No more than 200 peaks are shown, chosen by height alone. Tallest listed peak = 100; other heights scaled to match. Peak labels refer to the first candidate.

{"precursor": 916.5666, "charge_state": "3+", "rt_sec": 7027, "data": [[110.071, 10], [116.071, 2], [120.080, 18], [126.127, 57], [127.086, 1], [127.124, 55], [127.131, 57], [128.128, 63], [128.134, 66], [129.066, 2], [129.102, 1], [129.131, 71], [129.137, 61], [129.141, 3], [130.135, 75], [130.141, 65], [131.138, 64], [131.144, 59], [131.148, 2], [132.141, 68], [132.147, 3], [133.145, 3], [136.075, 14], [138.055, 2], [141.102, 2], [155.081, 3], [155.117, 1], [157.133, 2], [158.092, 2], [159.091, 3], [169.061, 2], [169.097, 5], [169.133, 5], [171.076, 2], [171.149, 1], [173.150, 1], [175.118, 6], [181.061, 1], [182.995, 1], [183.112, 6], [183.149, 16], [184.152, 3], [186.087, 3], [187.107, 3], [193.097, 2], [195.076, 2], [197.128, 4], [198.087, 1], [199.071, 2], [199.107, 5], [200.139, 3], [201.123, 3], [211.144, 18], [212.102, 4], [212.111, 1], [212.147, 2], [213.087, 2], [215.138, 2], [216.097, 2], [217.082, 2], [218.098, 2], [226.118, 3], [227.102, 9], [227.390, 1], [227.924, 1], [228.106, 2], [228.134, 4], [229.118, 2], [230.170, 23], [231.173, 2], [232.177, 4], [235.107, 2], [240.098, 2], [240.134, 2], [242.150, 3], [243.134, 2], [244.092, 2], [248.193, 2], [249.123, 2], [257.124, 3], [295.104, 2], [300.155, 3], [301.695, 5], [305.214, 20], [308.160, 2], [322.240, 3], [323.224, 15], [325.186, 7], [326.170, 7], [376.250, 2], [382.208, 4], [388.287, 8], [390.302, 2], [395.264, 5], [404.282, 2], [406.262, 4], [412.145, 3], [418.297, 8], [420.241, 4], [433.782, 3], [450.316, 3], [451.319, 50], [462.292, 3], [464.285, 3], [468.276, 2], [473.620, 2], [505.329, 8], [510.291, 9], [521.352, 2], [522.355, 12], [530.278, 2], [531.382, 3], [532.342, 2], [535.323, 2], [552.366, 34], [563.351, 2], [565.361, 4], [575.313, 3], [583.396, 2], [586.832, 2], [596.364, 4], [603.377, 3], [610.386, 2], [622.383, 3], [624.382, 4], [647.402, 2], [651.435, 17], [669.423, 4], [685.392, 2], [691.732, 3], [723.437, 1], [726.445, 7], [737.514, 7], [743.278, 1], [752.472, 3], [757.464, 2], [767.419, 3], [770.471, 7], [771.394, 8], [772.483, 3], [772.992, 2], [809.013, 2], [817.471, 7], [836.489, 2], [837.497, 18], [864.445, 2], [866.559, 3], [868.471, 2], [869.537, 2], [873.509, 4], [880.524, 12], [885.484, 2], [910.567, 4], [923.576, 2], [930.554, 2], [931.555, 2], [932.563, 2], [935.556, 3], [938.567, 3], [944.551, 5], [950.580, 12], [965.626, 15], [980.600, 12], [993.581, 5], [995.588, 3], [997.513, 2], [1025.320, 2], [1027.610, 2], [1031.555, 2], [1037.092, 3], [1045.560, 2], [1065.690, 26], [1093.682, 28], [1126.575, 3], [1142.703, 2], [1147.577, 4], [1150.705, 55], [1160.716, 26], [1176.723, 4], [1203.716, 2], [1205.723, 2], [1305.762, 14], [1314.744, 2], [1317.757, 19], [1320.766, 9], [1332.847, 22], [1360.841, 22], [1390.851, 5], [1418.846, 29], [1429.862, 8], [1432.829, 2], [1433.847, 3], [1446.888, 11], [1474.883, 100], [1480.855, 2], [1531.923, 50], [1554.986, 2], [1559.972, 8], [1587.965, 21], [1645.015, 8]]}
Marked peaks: 451.319 = y1, 552.366 = y2, 651.435 = y3, 837.497 = y5, 950.580 = y6, 532.342 = y7++, 1160.716 = y8, 737.514 = b1, 866.559 = b2, 433.782 = b2++, 923.576 = b3, 462.292 = b3++, 980.600 = b4, 1093.682 = b5, 1150.705 = b6, 624.382 = b7++, 1360.841 = b8, 1474.883 = b9, 1587.965 = b10, 932.563 = y6-H2O, 1142.703 = y8-H2O, 1065.690 = a5, 1332.847 = a8, 1446.888 = a9, 1559.972 = a10, 910.567 = precursor-H2O+++, 228.134 = int. GGL, 244.092 = int. EGG, 300.155 = int. LAD, 325.186 = int. PLN, 382.208 = int. GPLN, 395.264 = int. PLLA, 510.291 = int. PLLAD, 535.323 = int. PLNIP, 305.214 = tag ion, 126.127 = reporter ion, 127.124 = reporter ion, 127.131 = reporter ion, 128.128 = reporter ion, 128.134 = reporter ion, 129.131 = reporter ion, 129.137 = reporter ion, 129.141 = reporter ion, 130.135 = reporter ion, 130.141 = reporter ion, 131.138 = reporter ion, 131.144 = reporter ion, 131.148 = reporter ion, 132.141 = reporter ion, 132.147 = reporter ion, 133.145 = reporter ion
First choice: [TMTpro]-K[TMTpro]EGGLGPLNIPLLADVTK[TMTpro], probability 99%
Molecular formula: C107[13C]21H218N24[15N]6O34; Precursor mass error: +0.0 ppm; Share of listed intensity explained: 66%; Bonds covered: 16 of 17; Measured neutral mass: 2746.678 Da

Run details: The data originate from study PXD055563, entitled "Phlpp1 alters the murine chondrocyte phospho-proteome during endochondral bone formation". Source organism: Mus musculus. Sample conditions: material: chondrocytes; extract: total protein (unenriched); fraction: 09. Digestion was done with trypsin. Instrument: Orbitrap Fusion Lumos.